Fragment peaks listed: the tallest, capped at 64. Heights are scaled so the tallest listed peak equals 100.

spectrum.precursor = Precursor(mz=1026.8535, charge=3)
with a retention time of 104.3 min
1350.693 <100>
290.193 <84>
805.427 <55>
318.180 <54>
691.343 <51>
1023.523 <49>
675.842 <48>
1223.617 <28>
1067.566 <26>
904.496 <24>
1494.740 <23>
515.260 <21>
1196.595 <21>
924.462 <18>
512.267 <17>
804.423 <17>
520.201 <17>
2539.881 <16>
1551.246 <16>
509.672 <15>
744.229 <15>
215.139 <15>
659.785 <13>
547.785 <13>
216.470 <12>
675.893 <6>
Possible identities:
* [Carbamidomethyl]-FLSQPFFVAEIFTGSPGEYVSLEDTIK (40%)
Measured neutral mass: 3077.539 Da
Ions assigned: 805.427 [y7], 904.496 [y8 +V], 1067.566 [y9 +Y], 1196.595 [y10 +E], 1350.693 [y12 +PG], 675.842 [y12++], 1494.740 [y14 +GS], 318.180 [b2 +[Carbamidomethyl]-FL], 924.462 [b7], 1023.523 [b8 +V], 1223.617 [b10 +AE], 515.260 [b4-H2O], 215.139 [int TI], 691.343 [int PFFVAE]

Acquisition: Sample: Phaeodactylum tricornutum. Recorded for this sample: material: cells. Digested with trypsin. Spectrometer: Q Exactive Plus.